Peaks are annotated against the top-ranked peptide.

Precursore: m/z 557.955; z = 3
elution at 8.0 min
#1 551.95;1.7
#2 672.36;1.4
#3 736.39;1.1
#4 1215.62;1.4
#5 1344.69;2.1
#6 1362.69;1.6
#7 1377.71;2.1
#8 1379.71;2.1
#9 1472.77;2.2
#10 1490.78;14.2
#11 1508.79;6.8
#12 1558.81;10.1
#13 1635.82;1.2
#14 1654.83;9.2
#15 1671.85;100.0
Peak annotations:
precursor-H2O+++ 551.95
y11++ 672.36
y12++ 736.39
y10 1215.62
b12-H2O 1344.69
b12 1362.69
b13-H2O 1472.77
b13 1490.78
y13 1558.81
precursor 1671.85
Possible identities:
1. [Acetyl]-ASQKRPSQRHGSKY, fairly confident
Molecular formula: C70H114N26O22; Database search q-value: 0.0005; Source protein: Myelin basic protein (Mbp, P02688); Protein positions: 2-15; Observed mass: 1670.843 Da; Residues the ladder does not order: R5-S12

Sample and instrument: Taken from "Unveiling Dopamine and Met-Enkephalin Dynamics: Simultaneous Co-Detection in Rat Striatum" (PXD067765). Material from Rattus norvegicus was analysed. Sample details: material: striatal slice releasate; extract: C18 microbead capture. Take into account that no protease digestion was applied to these peptides. Instrument of acquisition: timsTOF Pro 2.